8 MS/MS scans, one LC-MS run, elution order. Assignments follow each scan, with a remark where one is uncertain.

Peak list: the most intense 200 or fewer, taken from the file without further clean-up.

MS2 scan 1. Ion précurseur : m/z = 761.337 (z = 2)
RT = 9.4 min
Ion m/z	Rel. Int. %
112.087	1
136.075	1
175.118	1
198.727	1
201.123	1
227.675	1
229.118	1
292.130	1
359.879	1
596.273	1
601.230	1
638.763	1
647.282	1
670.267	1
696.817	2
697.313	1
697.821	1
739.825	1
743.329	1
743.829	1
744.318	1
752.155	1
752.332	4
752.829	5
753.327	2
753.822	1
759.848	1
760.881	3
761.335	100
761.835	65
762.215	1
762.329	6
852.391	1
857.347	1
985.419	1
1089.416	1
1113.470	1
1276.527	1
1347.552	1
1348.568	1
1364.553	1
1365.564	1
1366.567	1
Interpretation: no peptide assigned

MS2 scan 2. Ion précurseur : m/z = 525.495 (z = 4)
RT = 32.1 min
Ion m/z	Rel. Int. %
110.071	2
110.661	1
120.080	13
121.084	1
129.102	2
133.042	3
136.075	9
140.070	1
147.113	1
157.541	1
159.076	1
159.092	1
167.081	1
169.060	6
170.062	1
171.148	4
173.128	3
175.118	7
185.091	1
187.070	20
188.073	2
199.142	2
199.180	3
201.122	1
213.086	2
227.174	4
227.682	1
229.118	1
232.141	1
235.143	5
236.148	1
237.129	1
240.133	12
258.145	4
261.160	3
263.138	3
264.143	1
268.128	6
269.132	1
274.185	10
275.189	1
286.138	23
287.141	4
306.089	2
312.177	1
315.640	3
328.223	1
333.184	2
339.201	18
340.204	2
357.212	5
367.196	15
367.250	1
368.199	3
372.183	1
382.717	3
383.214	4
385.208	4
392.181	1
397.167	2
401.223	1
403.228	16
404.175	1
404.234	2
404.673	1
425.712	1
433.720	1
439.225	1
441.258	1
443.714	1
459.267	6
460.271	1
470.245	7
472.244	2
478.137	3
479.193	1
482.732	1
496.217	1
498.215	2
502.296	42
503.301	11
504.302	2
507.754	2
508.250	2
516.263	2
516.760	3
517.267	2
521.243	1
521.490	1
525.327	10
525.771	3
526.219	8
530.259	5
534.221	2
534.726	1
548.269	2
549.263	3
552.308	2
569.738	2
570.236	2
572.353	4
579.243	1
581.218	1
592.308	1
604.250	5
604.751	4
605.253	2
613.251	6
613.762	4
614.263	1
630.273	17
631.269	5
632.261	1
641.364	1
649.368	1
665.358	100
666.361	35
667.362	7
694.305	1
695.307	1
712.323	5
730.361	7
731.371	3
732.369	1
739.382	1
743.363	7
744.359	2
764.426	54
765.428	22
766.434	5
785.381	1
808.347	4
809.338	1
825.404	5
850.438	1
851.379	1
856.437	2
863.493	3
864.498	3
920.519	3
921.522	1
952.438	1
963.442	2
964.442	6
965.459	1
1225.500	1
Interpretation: QTAC[+57.0215]HLNMEASLIC[+57.0215]SAHR
Reliability: 0.90
Matched peaks: 110.071 is imm H; 133.042 is imm C(cam); 175.118 is y1; 213.086 is b2-17; 312.177 is y2; 315.640 is y5^2; 372.183 is y6^2; 383.214 is y3; 404.175 is b7-18^2; 404.673 is b7-18^2+i; 470.245 is y4; 472.244 is y8^2; 507.754 is y9^2; 521.243 is precursor-17^4; 521.490 is precursor-17^4+i; 534.221 is b9-18^2; 534.726 is b9-18^2+i; 569.738 is b10-18^2; 570.236 is b10-18^2+i; 581.218 is b5-17; 613.251 is y5-17; 630.273 is y5; 694.305 is b6-17; 743.363 is y6; 808.347 is b7-17; 856.437 is y7; 1225.500 is b11-18
Looks chimeric with: EGVVYVEVR [z=2] - 187.070 is b2; 274.185 is y2; 286.138 is b3; 385.208 is b4; 403.228 is y3; 502.296 is y4; 548.269 is b5; 665.358 is y5; 764.426 is y6; 863.493 is y7; 920.519 is y8

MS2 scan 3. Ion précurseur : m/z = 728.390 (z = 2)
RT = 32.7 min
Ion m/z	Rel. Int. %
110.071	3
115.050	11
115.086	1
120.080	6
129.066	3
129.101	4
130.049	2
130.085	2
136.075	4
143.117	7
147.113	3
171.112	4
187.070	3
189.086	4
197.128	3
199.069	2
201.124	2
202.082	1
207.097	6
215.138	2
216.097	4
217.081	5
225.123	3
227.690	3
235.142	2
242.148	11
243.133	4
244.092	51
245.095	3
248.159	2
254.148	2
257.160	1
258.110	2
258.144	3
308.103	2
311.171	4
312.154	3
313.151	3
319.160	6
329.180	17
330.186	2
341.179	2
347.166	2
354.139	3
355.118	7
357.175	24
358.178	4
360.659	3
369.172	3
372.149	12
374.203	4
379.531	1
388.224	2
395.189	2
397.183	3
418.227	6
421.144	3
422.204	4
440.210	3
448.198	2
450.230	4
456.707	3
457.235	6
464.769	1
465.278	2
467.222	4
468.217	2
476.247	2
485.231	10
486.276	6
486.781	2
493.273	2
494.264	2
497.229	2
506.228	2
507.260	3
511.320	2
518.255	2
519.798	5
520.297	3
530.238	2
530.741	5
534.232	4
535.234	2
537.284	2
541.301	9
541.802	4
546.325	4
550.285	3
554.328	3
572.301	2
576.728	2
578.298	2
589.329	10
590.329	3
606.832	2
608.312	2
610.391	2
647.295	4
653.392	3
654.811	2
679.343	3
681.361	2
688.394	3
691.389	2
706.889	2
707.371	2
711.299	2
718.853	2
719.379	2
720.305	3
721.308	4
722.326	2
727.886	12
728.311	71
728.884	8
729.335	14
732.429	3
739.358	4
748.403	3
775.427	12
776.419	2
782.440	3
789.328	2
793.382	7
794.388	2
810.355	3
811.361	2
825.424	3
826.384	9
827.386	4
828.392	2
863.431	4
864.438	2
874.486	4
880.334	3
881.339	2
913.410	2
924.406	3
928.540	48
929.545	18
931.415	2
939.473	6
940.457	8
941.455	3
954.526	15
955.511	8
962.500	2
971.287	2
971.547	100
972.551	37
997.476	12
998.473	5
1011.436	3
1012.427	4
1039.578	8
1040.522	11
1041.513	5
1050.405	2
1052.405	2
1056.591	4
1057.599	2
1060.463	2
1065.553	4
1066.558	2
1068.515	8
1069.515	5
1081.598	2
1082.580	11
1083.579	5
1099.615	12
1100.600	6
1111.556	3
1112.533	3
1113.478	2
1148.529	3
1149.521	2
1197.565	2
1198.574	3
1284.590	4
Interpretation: not identified

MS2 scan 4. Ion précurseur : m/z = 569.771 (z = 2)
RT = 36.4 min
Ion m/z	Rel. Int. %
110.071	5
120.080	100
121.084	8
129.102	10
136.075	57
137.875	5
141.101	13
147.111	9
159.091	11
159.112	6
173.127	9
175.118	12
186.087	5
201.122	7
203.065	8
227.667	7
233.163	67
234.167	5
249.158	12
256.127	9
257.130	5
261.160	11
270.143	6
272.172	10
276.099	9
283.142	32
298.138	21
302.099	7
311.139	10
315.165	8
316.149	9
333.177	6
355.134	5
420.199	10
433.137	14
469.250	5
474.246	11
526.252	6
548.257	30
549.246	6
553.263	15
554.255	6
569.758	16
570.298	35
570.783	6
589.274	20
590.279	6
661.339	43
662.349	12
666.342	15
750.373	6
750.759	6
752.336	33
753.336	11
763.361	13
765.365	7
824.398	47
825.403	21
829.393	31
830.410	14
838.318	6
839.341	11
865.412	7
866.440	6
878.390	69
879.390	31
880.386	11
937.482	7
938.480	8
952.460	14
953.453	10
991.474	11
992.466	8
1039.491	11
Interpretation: no peptide assigned

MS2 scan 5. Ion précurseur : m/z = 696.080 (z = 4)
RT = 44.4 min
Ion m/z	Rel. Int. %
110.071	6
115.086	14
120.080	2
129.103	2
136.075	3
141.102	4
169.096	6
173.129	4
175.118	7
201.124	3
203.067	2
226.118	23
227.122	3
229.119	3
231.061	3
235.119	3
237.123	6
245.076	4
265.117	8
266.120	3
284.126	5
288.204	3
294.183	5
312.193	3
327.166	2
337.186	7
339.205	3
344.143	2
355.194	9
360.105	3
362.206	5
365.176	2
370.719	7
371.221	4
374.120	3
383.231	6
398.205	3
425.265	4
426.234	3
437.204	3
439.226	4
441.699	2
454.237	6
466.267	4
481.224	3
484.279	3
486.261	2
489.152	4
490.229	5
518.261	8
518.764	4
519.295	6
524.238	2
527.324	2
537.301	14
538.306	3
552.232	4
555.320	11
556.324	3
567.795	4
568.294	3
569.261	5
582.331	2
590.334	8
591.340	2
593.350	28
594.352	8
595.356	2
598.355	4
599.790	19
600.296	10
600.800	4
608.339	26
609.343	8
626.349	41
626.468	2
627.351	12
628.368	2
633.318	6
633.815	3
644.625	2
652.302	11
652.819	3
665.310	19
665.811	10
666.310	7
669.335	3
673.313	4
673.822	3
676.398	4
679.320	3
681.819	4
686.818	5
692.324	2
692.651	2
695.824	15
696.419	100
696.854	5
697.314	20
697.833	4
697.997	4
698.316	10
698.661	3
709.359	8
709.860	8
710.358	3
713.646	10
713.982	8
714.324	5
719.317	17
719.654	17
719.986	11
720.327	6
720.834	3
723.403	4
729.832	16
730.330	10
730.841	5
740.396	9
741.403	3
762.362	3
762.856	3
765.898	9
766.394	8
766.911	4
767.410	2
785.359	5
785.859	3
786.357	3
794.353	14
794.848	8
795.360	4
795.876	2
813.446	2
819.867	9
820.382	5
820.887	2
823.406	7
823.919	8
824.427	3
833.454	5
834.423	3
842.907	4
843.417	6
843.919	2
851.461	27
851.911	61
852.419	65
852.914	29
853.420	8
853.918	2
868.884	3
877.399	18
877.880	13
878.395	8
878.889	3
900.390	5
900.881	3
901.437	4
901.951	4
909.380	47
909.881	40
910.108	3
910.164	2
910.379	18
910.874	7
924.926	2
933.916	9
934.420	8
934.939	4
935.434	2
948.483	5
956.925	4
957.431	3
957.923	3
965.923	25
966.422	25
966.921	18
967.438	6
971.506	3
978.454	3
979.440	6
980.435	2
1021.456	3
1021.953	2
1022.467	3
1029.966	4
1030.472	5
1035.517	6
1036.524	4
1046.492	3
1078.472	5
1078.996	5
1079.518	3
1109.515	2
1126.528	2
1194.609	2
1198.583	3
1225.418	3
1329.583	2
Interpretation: APLTATAPQLDDEEMYSAHM[+15.9949]PAHLR
Reliability: 0.98
Matched peaks: 110.071 is imm H; 136.075 is imm Y; 141.102 is a2; 169.096 is b2; 175.118 is y1; 201.124 is int(LD-28); 203.067 is int(DD-28); 226.118 is int(PQ); 227.122 is int(PQ)+i; 229.119 is int(LD); 231.061 is int(DD); 245.076 is int(DE); 288.204 is y2; 294.183 is int(PLT-18); 312.193 is int(PLT); 344.143 is int(LDD); 360.105 is int(DDE); 374.120 is int(DEE); 383.231 is b4; 398.205 is int(TAPQ); 425.265 is y3; 439.226 is y7^2; 484.279 is int(PLTAT); 486.261 is y9-64^2; 518.261 is y9^2; 518.764 is y9^2+i; 537.301 is b6-18; 538.306 is b6-18+i; 555.320 is b6; 556.324 is b6+i; 567.795 is y10-64^2; 568.294 is y10-64^2+i; 593.350 is y5; 594.352 is y5+i; 595.356 is y5+2i; 598.355 is a7; 599.790 is y10^2; 600.296 is y10^2+i; 600.800 is y10^2+2i; 608.339 is b7-18; 609.343 is b7-18+i; 626.349 is b7; 627.351 is b7+i; 665.310 is y11^2; 665.811 is y11^2+i; 666.310 is y11^2+2i; 697.833 is y12-64^2; 719.317 is y18^3; 719.654 is y18^3+i; 719.986 is y18^3+2i; 720.327 is y18^3+3i; 723.403 is b8; 729.832 is y12^2; 730.330 is y12^2+i; 740.396 is y6; 741.403 is y6+i; 785.359 is y13-18^2; 785.859 is y13-18^2+i; 786.357 is y13-18^2+2i; 794.353 is y13^2; 813.446 is y7-64; 833.454 is b9-18; 834.423 is b9-17; 851.461 is b9; 909.380 is y15^2; 909.881 is y15^2+i; 910.379 is y15^2+2i; 910.874 is y15^2+3i; 948.483 is y8; 956.925 is y16-18^2; 957.431 is y16-18^2+i; 965.923 is y16^2; 966.422 is y16^2+i; 966.921 is y16^2+2i; 1021.456 is b19^2; 1021.953 is b19^2+i; 1029.966 is y17^2; 1030.472 is y17^2+i; 1035.517 is y9; 1036.524 is y9+i; 1078.472 is y18^2; 1194.609 is b12; 1198.583 is y10

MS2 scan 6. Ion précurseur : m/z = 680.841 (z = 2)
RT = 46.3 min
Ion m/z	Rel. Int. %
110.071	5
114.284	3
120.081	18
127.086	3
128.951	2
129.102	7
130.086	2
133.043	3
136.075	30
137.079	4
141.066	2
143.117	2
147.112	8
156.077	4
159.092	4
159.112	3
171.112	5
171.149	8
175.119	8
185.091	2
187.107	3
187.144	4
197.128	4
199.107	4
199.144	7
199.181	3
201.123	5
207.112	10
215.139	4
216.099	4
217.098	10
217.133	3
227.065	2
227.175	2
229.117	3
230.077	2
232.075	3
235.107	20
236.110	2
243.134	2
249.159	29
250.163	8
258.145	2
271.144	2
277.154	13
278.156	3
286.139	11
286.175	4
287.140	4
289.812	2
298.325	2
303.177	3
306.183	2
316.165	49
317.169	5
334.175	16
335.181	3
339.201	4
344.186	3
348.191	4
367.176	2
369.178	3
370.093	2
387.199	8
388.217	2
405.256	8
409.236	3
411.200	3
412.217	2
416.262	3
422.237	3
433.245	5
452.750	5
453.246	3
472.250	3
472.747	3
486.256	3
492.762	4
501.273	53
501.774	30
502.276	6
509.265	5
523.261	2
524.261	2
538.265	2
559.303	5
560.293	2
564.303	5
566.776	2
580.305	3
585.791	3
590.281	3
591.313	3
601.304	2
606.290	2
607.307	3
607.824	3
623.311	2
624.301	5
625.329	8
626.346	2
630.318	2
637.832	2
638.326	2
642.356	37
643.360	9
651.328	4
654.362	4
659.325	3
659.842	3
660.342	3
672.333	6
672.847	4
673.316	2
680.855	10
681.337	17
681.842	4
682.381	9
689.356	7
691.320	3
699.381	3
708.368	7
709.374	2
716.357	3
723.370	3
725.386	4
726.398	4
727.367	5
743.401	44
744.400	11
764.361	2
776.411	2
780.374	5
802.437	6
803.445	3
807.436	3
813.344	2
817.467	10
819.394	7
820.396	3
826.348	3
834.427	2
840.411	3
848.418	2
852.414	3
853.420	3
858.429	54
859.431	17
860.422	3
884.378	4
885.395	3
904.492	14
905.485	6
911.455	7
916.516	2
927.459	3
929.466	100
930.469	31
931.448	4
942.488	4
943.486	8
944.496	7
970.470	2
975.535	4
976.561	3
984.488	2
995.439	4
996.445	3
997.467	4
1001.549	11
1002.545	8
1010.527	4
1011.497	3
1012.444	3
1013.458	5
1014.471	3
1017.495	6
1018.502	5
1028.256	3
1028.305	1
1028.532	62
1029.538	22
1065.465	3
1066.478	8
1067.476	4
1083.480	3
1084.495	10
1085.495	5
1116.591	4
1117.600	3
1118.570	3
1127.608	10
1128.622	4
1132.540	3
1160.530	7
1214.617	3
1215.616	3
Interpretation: none found

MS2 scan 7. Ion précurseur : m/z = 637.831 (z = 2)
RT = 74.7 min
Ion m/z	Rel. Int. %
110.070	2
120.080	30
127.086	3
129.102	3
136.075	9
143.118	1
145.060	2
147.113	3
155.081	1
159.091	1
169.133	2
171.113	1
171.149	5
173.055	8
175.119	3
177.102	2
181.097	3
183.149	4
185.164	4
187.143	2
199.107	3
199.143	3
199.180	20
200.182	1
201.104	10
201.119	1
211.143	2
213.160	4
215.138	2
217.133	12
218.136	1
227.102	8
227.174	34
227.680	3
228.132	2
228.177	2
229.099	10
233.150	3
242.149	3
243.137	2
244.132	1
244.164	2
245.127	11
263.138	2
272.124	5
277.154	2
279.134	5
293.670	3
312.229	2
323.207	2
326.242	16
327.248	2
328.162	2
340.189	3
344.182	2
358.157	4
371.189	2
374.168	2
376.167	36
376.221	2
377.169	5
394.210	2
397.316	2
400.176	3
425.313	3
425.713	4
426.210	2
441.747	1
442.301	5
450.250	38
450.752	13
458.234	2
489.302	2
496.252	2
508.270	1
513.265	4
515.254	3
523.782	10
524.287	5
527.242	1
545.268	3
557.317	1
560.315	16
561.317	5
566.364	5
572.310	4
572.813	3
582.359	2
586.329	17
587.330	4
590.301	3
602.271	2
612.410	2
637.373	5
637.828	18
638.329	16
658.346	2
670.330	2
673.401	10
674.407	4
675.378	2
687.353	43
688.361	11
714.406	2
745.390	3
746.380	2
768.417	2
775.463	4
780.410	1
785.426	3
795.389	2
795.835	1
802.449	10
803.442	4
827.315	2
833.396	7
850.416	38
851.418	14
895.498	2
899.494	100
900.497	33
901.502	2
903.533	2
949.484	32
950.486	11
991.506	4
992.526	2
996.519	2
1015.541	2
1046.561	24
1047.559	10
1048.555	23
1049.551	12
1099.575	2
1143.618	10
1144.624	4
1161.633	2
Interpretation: no reliable match
Part of the spectrum fits: LLVVYPWTQR [z=2] - 175.119 is y1; 227.174 is b2; 326.242 is b3; 425.313 is b4; 590.301 is y4; 687.353 is y5; 850.416 is y6; 949.484 is y7; 1048.555 is y8

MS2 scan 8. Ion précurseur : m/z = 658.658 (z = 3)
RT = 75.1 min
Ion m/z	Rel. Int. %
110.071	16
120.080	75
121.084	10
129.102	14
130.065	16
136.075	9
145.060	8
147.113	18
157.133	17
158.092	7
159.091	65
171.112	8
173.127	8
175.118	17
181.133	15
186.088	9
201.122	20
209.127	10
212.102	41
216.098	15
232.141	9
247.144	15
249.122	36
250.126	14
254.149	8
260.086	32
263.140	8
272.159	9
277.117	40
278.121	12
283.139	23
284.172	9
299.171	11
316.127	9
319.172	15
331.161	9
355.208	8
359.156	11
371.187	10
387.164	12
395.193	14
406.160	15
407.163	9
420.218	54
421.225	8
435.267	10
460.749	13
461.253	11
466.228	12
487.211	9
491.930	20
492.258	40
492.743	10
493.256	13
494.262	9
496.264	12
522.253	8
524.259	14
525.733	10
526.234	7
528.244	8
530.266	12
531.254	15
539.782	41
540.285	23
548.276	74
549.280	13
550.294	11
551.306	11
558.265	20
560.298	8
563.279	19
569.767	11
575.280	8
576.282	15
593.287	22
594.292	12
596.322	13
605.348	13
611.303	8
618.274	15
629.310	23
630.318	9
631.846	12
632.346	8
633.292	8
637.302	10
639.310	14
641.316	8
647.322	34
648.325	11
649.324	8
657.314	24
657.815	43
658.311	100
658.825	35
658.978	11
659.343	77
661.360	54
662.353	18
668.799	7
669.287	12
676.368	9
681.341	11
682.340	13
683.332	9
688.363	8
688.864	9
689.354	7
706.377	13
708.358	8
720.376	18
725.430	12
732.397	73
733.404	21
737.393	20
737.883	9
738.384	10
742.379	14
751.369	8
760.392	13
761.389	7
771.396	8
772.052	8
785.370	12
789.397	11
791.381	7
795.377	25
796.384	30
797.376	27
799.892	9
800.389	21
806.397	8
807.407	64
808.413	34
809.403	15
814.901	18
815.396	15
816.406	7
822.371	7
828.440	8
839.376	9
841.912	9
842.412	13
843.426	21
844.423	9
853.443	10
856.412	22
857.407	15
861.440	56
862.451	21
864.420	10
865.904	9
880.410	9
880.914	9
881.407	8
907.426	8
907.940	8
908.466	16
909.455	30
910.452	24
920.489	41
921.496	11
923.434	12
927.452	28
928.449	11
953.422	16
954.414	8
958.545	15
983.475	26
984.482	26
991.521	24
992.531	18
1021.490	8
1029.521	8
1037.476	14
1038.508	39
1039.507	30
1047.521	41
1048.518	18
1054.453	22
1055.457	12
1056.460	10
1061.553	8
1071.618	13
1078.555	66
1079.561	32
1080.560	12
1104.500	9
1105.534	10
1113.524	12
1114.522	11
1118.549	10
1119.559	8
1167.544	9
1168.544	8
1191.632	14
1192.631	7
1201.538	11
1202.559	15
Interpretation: not identified
Part of the spectrum fits: FEELNMDLFR [z=2] - 175.118 is y1; 277.117 is b2; 406.160 is b3; 633.292 is b5; 681.341 is y5; 795.377 is y6; 908.466 is y7

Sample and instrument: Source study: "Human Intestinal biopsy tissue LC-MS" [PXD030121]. Organism(s): Homo sapiens. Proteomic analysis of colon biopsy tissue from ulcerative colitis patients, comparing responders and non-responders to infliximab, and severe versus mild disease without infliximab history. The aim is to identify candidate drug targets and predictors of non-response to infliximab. Experimental condition: material: colon biopsy tissue; clinical group: severe ulcerative colitis; treatment: none (no infliximab history). Digestion of the proteins employed trypsin. These are HCD spectra acquired on Orbitrap Exploris 480.